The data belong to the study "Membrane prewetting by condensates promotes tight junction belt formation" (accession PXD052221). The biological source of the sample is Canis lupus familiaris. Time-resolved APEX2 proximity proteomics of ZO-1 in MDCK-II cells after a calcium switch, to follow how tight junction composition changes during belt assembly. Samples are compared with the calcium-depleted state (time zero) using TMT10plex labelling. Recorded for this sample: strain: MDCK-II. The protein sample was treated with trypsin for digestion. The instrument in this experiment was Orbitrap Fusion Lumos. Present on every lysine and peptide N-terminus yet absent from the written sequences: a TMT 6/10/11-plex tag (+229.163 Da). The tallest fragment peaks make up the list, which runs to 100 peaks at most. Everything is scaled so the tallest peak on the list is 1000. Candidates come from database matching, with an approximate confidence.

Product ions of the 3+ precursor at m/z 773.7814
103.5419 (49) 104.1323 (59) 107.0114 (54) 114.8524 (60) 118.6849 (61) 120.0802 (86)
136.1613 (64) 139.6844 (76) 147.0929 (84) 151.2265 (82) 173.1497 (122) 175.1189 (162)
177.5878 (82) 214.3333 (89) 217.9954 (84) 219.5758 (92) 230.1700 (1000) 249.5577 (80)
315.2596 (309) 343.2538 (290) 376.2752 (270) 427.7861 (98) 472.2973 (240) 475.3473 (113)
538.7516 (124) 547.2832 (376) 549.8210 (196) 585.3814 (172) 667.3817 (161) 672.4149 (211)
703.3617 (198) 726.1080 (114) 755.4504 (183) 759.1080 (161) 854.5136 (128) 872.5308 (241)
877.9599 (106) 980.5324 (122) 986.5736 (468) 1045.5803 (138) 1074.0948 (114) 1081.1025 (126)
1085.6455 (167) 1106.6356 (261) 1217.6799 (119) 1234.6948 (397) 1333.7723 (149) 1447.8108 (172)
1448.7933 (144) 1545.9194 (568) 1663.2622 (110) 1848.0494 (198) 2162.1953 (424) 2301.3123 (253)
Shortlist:
- IELSTVNVQTTKPSSTR: 0.99
Monoisotopic mass: 2318.3211 Da; Precursor mass error: +0.5 ppm; Share of listed intensity explained: 55%; Taxon: Canis lupus; Measured neutral mass: 2318.322 Da
Explained peaks: 230.17 -> cleaved tag | 986.57 -> b7 | 1234.69 -> y9 | 547.28 -> y5 | 315.26 -> a1 | 343.25 -> b1 | 1106.64 -> y8 | 872.53 -> b6 | 472.30 -> b2 | 672.41 -> b4 | 1848.05 -> y15 | 755.45 -> b5-H2O | 1447.81 -> y11 | 585.38 -> b3 | 1085.65 -> b8 | 175.12 -> y1 | 667.38 -> y10^2 | 1333.77 -> y10 | 854.51 -> b6-H2O | 980.53 -> y16-NH3^2 | 1217.68 -> y9-NH3